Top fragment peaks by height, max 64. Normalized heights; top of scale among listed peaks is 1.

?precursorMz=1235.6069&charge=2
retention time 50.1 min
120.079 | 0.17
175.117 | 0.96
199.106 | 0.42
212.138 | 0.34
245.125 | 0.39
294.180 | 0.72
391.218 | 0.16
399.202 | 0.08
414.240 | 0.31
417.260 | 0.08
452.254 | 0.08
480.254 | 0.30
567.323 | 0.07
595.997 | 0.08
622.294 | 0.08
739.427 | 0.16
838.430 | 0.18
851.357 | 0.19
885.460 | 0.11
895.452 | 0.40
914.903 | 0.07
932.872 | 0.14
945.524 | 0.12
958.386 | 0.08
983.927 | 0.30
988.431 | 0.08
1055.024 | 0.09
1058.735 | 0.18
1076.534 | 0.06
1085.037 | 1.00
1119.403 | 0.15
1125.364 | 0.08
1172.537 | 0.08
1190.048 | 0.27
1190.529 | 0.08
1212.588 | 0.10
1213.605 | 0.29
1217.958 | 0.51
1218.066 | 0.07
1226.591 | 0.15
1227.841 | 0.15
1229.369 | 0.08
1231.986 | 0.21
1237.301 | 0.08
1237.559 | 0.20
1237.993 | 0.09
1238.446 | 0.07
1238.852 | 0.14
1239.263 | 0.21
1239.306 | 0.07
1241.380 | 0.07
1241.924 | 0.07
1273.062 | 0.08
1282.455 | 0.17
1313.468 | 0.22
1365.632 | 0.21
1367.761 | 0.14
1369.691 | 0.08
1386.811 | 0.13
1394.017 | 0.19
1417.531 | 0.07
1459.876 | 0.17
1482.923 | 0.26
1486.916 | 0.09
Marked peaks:
y1: 175.12
y7: 988.43
y10: 1365.63
y17(2+): 1085.04
b4: 399.20
b8: 895.45
b12: 1369.69
p-H2O(2+): 1226.59
internal PPV: 294.18
imm. F: 120.08
Top candidate: GPFPPVWNPITYLDHNNFWR
Conf.: 0.90
PTMs: none
Formula: C120H160N30O28
Mass error: -1.0 ppm
Intensity explained: 31%
Cleavages seen: 7 of 19
From protein: Amine oxidase [flavin-containing] B (MAOB, P27338)
Position in protein: 101-120
Organism: Homo sapiens
Observed mass: 2469.199 Da
Order not fixed by the main ion series: G1-F3, P5-N8, P9-I10, T11-Y12, D14-W19

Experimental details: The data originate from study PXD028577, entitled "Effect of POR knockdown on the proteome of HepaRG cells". In terms of species, the sample is from Homo sapiens. The sample: strain: HepaRG; material: differentiated HepaRG cells. The proteins had been digested by trypsin. Which instrument? 6550 iFunnel Q-TOF LC/MS.